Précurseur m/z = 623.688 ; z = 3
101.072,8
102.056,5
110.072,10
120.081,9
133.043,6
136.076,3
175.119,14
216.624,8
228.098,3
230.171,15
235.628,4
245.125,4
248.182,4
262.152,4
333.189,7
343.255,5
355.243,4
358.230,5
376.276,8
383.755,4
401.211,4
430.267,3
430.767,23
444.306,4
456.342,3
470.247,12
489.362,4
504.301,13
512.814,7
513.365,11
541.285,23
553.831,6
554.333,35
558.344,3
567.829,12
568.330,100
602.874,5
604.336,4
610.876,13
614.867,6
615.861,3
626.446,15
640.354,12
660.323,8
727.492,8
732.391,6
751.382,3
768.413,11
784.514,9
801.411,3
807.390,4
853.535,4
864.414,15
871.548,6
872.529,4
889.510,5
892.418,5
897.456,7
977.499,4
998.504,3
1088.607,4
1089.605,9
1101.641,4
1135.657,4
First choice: [+229.1629]-LLGLTGSTEQVAHASR
P(correct): 0.99
Mods: a TMT 6/10/11-plex tag on the N-terminus
Formula: C77[13C]4H138N23[15N]O26
Explained intensity: 36%
Bonds covered: 15 of 15
Observed mass: 1868.042 Da
What each peak is:
101.07  imm. Q
102.06  imm. E
110.07  imm. H
175.12  y1
230.17  cleaved tag
235.63  y4++
245.13  y2-NH3
262.15  y2
333.19  y3
343.26  b1
456.34  b2
470.25  y4
513.37  b3
541.29  y5
626.45  b4
640.35  y6
727.49  b5
751.38  y7-NH3
768.41  y7
784.51  b6
853.54  b7-H2O
871.55  b7
897.46  y8
998.50  y9
1101.64  b9

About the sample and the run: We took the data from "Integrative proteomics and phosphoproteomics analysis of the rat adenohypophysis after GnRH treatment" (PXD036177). The material is from Rattus norvegicus. Recorded for this sample: material: adenohypophysis; multiplexed conditions: negative control and GnRH (gonadorelin) treated. The digest was prepared with trypsin. Fragment spectra were generated by HCD and measured on Q Exactive HF.